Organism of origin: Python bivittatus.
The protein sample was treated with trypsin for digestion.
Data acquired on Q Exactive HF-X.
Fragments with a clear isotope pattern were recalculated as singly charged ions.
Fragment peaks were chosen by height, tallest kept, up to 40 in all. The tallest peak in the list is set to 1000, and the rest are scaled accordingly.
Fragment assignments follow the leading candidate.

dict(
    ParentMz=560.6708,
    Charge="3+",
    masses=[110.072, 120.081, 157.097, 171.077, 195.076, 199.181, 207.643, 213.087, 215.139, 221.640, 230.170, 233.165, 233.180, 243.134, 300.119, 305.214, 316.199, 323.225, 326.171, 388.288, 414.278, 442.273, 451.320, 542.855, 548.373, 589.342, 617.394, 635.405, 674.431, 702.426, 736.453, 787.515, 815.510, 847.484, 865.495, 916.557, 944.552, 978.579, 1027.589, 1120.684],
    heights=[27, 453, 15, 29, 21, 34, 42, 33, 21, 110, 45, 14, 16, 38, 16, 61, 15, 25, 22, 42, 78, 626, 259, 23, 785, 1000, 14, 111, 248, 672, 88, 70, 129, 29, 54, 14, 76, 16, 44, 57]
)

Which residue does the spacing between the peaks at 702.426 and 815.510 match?
Taking the difference yields 113.084, in agreement with leucine or isoleucine (L/I), residue mass 113.084.

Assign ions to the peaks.
110.072 = H immonium, 120.081 = F immonium, 215.139 = internal-IE-28, 221.640 = b1(2+), 243.134 = internal-IE, 305.214 = tag ion, 414.278 = a1, 442.273 = b1, 451.320 = y1, 548.373 = y2, 589.342 = b2, 617.394 = y3-18, 635.405 = y3, 674.431 = a3, 702.426 = b3, 736.453 = y4, 787.515 = a4, 815.510 = b4, 847.484 = y5-18, 865.495 = y5, 916.557 = a5, 944.552 = b5, 978.579 = y6, 1027.589 = b6-18

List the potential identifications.
(tmtpro)-HFLIETSPK(tmtpro) [99%]

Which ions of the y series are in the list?
y1, y2, y3, y4, y5 and y6.

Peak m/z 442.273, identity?
What appears at m/z 442.273 is b1, namely the first residue (H), charge 1+.